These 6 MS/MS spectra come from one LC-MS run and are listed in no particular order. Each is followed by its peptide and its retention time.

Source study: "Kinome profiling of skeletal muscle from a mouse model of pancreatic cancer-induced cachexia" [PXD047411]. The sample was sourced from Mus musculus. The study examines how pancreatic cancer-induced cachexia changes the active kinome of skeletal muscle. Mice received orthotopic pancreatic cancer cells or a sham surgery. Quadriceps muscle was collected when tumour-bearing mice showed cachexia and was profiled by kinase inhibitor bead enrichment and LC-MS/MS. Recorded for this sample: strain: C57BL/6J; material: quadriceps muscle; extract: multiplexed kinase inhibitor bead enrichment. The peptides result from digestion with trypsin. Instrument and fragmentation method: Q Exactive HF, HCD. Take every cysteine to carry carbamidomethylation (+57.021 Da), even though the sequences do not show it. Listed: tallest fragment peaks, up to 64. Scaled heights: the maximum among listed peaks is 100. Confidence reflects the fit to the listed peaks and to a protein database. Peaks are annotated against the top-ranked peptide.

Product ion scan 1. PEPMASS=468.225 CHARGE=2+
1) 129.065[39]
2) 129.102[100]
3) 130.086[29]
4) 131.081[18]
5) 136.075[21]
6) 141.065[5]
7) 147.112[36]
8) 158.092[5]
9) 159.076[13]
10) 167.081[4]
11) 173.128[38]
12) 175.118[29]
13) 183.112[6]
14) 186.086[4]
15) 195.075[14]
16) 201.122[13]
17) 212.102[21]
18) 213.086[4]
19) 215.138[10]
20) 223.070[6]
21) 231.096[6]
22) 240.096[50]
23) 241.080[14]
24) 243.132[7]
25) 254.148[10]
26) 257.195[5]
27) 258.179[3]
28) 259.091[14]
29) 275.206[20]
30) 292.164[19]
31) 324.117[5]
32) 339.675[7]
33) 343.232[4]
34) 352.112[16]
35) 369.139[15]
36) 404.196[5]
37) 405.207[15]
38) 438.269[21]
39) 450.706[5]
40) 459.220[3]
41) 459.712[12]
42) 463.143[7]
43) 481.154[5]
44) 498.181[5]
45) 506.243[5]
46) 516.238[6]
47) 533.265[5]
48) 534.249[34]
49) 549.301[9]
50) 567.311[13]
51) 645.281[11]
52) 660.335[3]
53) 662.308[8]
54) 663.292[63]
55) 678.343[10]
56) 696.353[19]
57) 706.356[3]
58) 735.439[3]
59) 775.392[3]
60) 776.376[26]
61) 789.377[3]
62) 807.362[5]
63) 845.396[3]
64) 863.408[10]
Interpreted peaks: y1 +K 147.11; y2 +K 275.21; y3 +Y 438.27; y4 +E 567.31; y5 +E 696.35; b2 +(-17.03)-QQ 240.10; b3 +E 369.14; b4 +E 498.18; y1-H2O 129.10; y1-NH3 130.09; y2-H2O 257.20; y2-NH3 258.18; y4-H2O 549.30; y5-H2O 678.34; y5-H2O 2+ 339.68; y6-NH3 2+ 404.20; b2-NH3 223.07; b3-NH3 352.11; b4-NH3 481.15; a2 212.10; p-H2O 2+ 459.22; p-NH3 2+ 459.71; immonium Y 136.08
Likeliest peptide: (-17.03)-QQEEYKK, probability 99%
Eluted at 15.3 min

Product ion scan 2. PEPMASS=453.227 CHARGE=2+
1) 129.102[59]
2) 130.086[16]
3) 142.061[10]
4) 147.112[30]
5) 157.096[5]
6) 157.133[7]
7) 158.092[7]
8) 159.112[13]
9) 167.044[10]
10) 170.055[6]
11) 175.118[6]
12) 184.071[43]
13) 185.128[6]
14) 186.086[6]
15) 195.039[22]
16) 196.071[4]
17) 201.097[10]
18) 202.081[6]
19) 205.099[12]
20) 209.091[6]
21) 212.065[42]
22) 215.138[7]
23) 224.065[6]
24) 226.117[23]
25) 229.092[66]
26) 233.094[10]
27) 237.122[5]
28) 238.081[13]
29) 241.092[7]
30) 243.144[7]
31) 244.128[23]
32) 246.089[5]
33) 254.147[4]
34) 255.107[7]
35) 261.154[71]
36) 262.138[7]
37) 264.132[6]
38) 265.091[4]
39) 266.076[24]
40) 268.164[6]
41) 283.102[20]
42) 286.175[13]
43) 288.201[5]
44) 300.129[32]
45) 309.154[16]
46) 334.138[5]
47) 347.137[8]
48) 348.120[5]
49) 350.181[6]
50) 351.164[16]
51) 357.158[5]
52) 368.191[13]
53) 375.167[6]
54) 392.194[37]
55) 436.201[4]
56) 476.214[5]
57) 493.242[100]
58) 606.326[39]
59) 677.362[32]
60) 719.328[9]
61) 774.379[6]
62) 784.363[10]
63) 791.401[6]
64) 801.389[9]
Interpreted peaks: y1 +K 147.11; y2 +N 261.15; y3 +M 392.19; y4 +T 493.24; y5 +I 606.33; y6 +A 677.36; y7 +N 791.40; b2 +NN 229.09; b3 +A 300.13; y1-H2O 129.10; y1-NH3 130.09; y2-H2O 243.14; y2-NH3 244.13; y3-NH3 375.17; y4-NH3 476.21; y7-NH3 774.38; b2-NH3 212.07; b3-NH3 283.10; a2 201.10; AI-CO internal 157.13; NA-CO internal 158.09; AI internal 185.13; NA internal 186.09; TM-CO internal 205.10; IT internal 215.14; TM internal 233.09; MN internal 246.09; AIT-H2O internal 268.16; AIT internal 286.18; TMN internal 347.14
Likeliest peptide: NNAITMNK, probability 99%
Eluted at 15.1 min

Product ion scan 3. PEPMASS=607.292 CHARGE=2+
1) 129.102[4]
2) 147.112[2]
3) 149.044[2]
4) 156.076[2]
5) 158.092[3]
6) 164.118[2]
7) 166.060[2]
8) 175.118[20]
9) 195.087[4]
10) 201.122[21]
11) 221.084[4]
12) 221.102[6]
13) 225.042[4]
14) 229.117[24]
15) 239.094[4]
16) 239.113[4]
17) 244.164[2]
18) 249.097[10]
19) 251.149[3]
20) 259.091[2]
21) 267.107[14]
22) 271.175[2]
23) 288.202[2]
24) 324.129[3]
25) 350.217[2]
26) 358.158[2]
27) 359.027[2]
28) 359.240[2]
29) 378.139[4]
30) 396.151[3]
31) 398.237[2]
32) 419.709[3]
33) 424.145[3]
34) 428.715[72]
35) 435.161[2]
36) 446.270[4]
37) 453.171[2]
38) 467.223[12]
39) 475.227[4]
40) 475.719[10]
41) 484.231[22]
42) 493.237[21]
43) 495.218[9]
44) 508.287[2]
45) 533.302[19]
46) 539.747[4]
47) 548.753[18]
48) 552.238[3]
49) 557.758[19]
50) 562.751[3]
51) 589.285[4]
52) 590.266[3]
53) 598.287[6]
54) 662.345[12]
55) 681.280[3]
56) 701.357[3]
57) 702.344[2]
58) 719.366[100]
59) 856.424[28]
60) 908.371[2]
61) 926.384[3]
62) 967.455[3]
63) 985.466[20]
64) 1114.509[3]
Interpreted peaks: y1 +R 175.12; y2 +L 288.20; y3 +A 359.24; y4 +S 446.27; y5 +S 533.30; y6 +E 662.35; y7 +G 719.37; y8 +H 856.42; y8 2+ 428.72; y9 +E 985.47; y9 2+ 493.24; y10 +E 1114.51; y10 2+ 557.76; b2 +VE 229.12; b3 +E 358.16; b4 +H 495.22; b5 +G 552.24; b6 +E 681.28; b9 +SSA 926.38; y1-NH3 158.09; y2-NH3 271.18; y7-H2O 701.36; y7-NH3 702.34; y8-H2O 2+ 419.71; y9-H2O 967.46; y9-H2O 2+ 484.23; y10-H2O 2+ 548.75; b9-H2O 908.37; a2 201.12; a4 467.22; p-H2O 2+ 598.29; HG internal 195.09; EH-CO internal 239.11; EH-H2O internal 249.10; EE internal 259.09; EH internal 267.11; EHG internal 324.13; EEH-H2O internal 378.14; EEH internal 396.15; EEHG internal 453.17
Likeliest peptide: VEEHGESSALR, probability 99%
Eluted at 11.9 min

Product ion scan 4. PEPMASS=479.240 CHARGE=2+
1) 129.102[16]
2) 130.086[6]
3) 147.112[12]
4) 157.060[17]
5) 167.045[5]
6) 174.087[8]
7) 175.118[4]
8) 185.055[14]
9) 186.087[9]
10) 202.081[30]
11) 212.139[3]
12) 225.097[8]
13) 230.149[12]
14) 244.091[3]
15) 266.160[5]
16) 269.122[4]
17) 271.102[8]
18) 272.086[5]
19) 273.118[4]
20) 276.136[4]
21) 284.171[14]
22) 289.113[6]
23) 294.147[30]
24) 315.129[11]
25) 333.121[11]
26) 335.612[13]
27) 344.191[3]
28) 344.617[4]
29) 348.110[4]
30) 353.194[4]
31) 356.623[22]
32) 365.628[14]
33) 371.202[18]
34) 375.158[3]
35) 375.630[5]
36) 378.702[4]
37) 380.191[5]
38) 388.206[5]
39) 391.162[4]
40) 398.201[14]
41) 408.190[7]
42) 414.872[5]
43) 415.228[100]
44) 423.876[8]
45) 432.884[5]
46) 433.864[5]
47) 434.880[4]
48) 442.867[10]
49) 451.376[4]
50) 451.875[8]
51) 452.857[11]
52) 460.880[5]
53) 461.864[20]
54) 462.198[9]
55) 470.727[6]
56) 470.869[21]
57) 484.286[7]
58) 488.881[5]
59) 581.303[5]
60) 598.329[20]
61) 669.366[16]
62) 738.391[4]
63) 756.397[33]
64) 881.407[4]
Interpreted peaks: y1 +K 147.11; y2 +H 284.17; y3 +S 371.20; y4 +I 484.29; y5 +N 598.33; y6 +A 669.37; y7 +S 756.40; y7 2+ 378.70; b2 +SN 202.08; b3 +S 289.11; y1-H2O 129.10; y1-NH3 130.09; y2-H2O 266.16; y3-H2O 353.19; y5-NH3 581.30; y7-H2O 738.39; b2-NH3 185.06; b3-H2O 271.10; b3-NH3 272.09; a2 174.09; p-NH3 2+ 470.73; NSA internal 273.12
Likeliest peptide: SNSANISHK, probability 99%
Eluted at 5.6 min

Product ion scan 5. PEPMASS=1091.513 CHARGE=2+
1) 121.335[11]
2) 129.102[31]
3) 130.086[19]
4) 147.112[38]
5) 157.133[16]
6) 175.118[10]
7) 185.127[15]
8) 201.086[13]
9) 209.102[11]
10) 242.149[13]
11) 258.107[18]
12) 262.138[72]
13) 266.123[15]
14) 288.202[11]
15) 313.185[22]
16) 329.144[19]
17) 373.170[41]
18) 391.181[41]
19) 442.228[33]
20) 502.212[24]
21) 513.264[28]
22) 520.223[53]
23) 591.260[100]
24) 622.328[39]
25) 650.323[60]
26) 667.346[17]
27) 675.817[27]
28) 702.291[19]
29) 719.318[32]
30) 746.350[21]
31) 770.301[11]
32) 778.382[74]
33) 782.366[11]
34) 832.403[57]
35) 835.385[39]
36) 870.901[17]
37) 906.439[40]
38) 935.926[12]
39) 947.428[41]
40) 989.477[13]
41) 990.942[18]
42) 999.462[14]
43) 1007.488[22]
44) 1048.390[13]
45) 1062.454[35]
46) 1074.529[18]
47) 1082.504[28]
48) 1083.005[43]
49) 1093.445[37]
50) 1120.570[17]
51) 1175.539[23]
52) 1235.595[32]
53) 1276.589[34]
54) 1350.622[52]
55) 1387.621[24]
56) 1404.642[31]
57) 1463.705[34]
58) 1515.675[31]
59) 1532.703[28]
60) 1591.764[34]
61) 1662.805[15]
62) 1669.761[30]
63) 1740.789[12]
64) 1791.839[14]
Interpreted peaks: y1 +K 147.11; y2 +D 262.14; y3 +E 391.18; y4 +E 520.22; y5 +A 591.26; y6 +Q 719.32; y7 +L 832.40; y8 +D 947.43; y9 +D 1062.45; y10 +L 1175.54; y11 +T 1276.59; y12 +Q 1404.64; y13 +Q 1532.70; y14 +H 1669.76; y14 2+ 835.39; y15 +A 1740.79; y15 2+ 870.90; b2 +AL 185.13; b3 +Q 313.19; b4 +E 442.23; b5 +A 513.26; b6 +H 650.32; b7 +Q 778.38; b8 +Q 906.44; b9 +T 1007.49; b10 +L 1120.57; b11 +D 1235.60; b12 +D 1350.62; b12 2+ 675.82; b13 +L 1463.71; b14 +Q 1591.76; b15 +A 1662.81; b16 +E 1791.84; y1-H2O 129.10; y1-NH3 130.09; y3-H2O 373.17; y4-H2O 502.21; y6-NH3 702.29; y12-NH3 1387.62; y13-NH3 1515.68; y17-NH3 2+ 990.94; b9-H2O 989.48; a2 157.13; a6 622.33; p-H2O 2+ 1082.50; p-NH3 2+ 1083.01; EA internal 201.09; AH internal 209.10; LQ internal 242.15; QE internal 258.11; HQ internal 266.12; QEA internal 329.14
Likeliest peptide: ALQEAHQQTLDDLQAEEDK, probability 99%
Eluted at 51.2 min

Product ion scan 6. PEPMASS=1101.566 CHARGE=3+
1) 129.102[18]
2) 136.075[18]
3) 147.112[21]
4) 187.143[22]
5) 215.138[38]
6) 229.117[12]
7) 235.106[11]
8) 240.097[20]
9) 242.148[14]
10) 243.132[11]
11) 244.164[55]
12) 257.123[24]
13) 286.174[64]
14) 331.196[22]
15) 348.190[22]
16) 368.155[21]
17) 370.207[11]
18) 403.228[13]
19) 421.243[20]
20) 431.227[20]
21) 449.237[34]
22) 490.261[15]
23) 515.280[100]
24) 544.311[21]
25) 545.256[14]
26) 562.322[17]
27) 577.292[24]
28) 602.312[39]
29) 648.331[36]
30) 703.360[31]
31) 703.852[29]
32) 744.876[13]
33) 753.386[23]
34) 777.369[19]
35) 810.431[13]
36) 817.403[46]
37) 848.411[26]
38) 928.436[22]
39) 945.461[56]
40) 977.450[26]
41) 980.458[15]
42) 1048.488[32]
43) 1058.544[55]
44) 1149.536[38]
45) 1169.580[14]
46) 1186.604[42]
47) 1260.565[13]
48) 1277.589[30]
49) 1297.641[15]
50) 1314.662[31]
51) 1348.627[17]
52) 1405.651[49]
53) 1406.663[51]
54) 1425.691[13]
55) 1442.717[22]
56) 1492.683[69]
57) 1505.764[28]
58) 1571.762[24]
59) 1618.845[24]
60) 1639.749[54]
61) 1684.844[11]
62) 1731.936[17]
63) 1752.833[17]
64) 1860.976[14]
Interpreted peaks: y1 +K 147.11; y2 +P 244.16; y3 +S 331.20; y5 +PS 515.28; y6 +S 602.31; y7 +T 703.36; y8 +N 817.40; y9 +Q 945.46; y10 +L 1058.54; y11 +Q 1186.60; y12 +Q 1314.66; y13 +Q 1442.72; y14 +E 1571.76; y15 +L 1684.84; b2 +LD 229.12; b5 +STQ 545.26; b12 2+ 703.85; b13 +V 1505.76; b13 2+ 753.39; b14 +L 1618.85; b15 +L 1731.94; b16 +E 1860.98; y1-H2O 129.10; y9-NH3 928.44; y11-NH3 1169.58; y12-NH3 1297.64; y13-NH3 1425.69; b13-NH3 2+ 744.88; QL internal 242.15; LE internal 243.13; QQ internal 257.12; QLQ internal 370.21
Likeliest peptide: LDSTQLQQLHNQVLLEQQQLQNTSPSSPK, probability 99%
Apparently also in the isolation window: TLAYLFSGAQTAEAEASSGGAAK, 2+, precursor 1101.04. Ions: b2 215.14; b3 286.17; y5 403.23; b4 449.24; y6 490.26; b5 562.32; y7 577.29; y8 648.33; y9 777.37; y10 848.41; y11 977.45; y12 1048.49; y13 1149.54; y14 1277.59; y15 1348.63; y16 1405.65; y17 1492.68; y18 1639.75; y19 1752.83
Eluted at 92.5 min